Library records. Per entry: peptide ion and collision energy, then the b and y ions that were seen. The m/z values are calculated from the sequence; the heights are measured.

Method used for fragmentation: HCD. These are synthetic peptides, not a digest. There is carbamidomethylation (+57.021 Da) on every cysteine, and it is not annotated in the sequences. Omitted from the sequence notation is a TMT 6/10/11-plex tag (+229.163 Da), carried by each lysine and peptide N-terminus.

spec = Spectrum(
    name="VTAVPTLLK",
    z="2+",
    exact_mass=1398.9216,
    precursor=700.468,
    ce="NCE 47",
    mz_array=np.array([329.239, 376.276, 430.286, 489.360, 501.323, 600.392, 602.444, 703.492, 798.492, 800.544, 899.613]),
    intensity_array=np.array([629, 500, 989, 250, 999, 300, 100, 50, 30, 210, 10]),
    annotation=["b1", "y1", "b2", "y2", "b3", "b4", "y3", "y4", "b6", "y5", "y6"]
)

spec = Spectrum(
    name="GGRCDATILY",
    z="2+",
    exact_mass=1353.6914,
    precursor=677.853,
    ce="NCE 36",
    mz_array=np.array([182.081, 295.165, 388.190, 423.708, 474.232, 530.774, 587.316, 775.372, 846.409, 947.457, 1060.541]),
    intensity_array=np.array([130, 160, 999, 190, 979, 699, 410, 190, 70, 450, 230]),
    annotation=["y1", "y2", "b5^2", "b6^2", "b7^2", "b8^2", "b9^2", "b5", "b6", "b7", "b8"]
)

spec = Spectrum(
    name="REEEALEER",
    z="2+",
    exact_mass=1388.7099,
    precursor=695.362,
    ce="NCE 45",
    mz_array=np.array([175.119, 304.162, 386.271, 387.203, 422.722, 479.264, 617.325, 644.357, 746.368, 773.399, 844.436, 957.520, 1086.563]),
    intensity_array=np.array([999, 420, 90, 180, 130, 70, 120, 100, 80, 160, 140, 60, 90]),
    annotation=["y1", "y2", "b1", "b4^2", "b5^2", "b6^2", "y5", "b3", "y6", "b4", "b5", "b6", "b7"]
)

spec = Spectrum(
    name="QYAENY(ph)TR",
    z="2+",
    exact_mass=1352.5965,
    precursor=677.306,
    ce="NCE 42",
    mz_array=np.array([175.119, 276.167, 358.229, 519.196, 521.292, 592.329, 633.239, 721.372, 762.282, 833.319, 835.415, 996.382, 1078.444]),
    intensity_array=np.array([939, 160, 999, 90, 539, 420, 290, 360, 40, 160, 310, 170, 30]),
    annotation=["y1", "y2", "b1", "y3", "b2", "b3", "y4", "b4", "y5", "y6", "b5", "y7", "b6"]
)

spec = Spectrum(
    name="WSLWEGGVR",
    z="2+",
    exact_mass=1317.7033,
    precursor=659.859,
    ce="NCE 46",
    mz_array=np.array([175.119, 274.187, 331.209, 388.230, 416.250, 503.282, 517.273, 616.366, 703.352, 802.445, 816.436, 903.468, 931.488, 988.509, 1045.530]),
    intensity_array=np.array([999, 50, 60, 809, 460, 859, 100, 649, 140, 220, 90, 270, 80, 80, 60]),
    annotation=["y1", "y2", "y3", "y4", "b1", "b2", "y5", "b3", "y6", "b4", "y7", "y8", "b5", "b6", "b7"]
)

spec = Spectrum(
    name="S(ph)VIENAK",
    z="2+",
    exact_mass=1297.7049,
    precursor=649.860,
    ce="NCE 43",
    mz_array=np.array([376.276, 397.169, 447.313, 561.356, 690.398, 803.482]),
    intensity_array=np.array([999, 250, 410, 420, 420, 220]),
    annotation=["y1", "b1", "y2", "y3", "y4", "y5"]
)

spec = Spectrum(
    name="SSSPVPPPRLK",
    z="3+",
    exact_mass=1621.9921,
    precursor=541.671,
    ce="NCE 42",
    mz_array=np.array([317.202, 371.760, 376.276, 404.234, 420.287, 468.813, 489.360, 491.266, 566.874, 588.319, 610.390, 653.906, 687.387, 742.514, 839.566, 936.619, 1132.740]),
    intensity_array=np.array([150, 50, 230, 170, 120, 589, 240, 999, 170, 90, 50, 70, 639, 70, 210, 470, 70]),
    annotation=["b1", "y4^2", "y1", "b2", "y5^2", "y6^2", "y2", "b3", "y8^2", "b4", "y9^2", "y10^2", "b5", "y4", "y5", "y6", "y8"]
)

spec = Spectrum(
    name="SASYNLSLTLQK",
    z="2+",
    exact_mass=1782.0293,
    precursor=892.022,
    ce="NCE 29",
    mz_array=np.array([317.202, 376.276, 388.239, 475.271, 504.334, 617.418, 638.335, 718.466, 752.378, 831.550, 865.462, 918.582, 952.494, 1031.666, 1065.578, 1145.709, 1166.625, 1279.710, 1308.772, 1395.804, 1407.768]),
    intensity_array=np.array([529, 999, 519, 460, 749, 649, 460, 619, 699, 500, 849, 949, 549, 280, 410, 290, 310, 280, 210, 480, 350]),
    annotation=["b1", "y1", "b2", "b3", "y2", "y3", "b4", "y4", "b5", "y5", "b6", "y6", "b7", "y7", "b8", "y8", "b9", "b10", "y9", "y10", "b11"]
)

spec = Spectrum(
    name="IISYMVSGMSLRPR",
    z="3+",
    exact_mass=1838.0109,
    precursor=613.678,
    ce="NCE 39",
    mz_array=np.array([175.119, 214.640, 271.182, 272.172, 343.254, 380.218, 408.729, 428.273, 452.245, 456.338, 501.779, 543.370, 567.300, 628.389, 648.831, 692.347, 706.434, 748.889, 759.429, 784.431, 816.451, 832.957, 837.474, 903.483, 936.543, 1002.551, 1080.596, 1133.592, 1383.687]),
    intensity_array=np.array([200, 20, 40, 240, 320, 30, 100, 20, 180, 210, 100, 659, 60, 130, 40, 140, 999, 230, 50, 80, 140, 70, 649, 350, 100, 110, 60, 50, 40]),
    annotation=["y1", "y3^2", "y4^2", "y2", "b1", "y6^2", "y7^2", "y3", "y8^2", "b2", "y9^2", "b3", "y10^2", "y5", "y11^2", "y12^2", "b4", "y13^2", "y6", "b12^2", "y7", "b13^2", "b5", "y8", "b6", "y9", "b8", "y10", "y12"]
)

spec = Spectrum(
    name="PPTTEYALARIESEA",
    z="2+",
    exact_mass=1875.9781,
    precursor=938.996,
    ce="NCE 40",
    mz_array=np.array([219.098, 306.130, 327.223, 424.276, 525.323, 548.256, 626.371, 665.372, 704.357, 755.414, 775.394, 786.435, 829.951, 888.479, 894.472, 918.477, 959.516, 989.514, 1102.598, 1122.579, 1173.635, 1251.622, 1352.669, 1453.717, 1550.770]),
    intensity_array=np.array([20, 40, 160, 30, 190, 50, 220, 200, 210, 999, 210, 70, 40, 140, 90, 589, 190, 819, 270, 470, 160, 160, 150, 110, 519]),
    annotation=["y2", "y3", "b1", "b2", "b3", "y5", "b4", "b10^2", "y6", "b5", "y7", "b12^2", "b13^2", "y8", "b14^2", "b6", "y9", "b7", "b8", "y10", "b9", "y11", "y12", "y13", "y14"]
)

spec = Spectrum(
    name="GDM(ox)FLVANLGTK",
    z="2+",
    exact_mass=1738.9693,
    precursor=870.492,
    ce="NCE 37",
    mz_array=np.array([287.192, 376.276, 402.219, 477.323, 534.345, 549.254, 647.429, 696.322, 727.400, 761.472, 809.406, 832.509, 908.475, 931.577, 979.512, 1044.661, 1093.555, 1191.730, 1206.639, 1263.661, 1364.708]),
    intensity_array=np.array([120, 559, 999, 260, 779, 120, 370, 180, 50, 450, 260, 829, 180, 450, 100, 200, 100, 120, 40, 10, 20]),
    annotation=["b1", "y1", "b2", "y2", "y3", "b3", "y4", "b4", "y11^2", "y5", "b5", "y6", "b6", "y7", "b7", "y8", "b8", "y9", "b9", "b10", "b11"]
)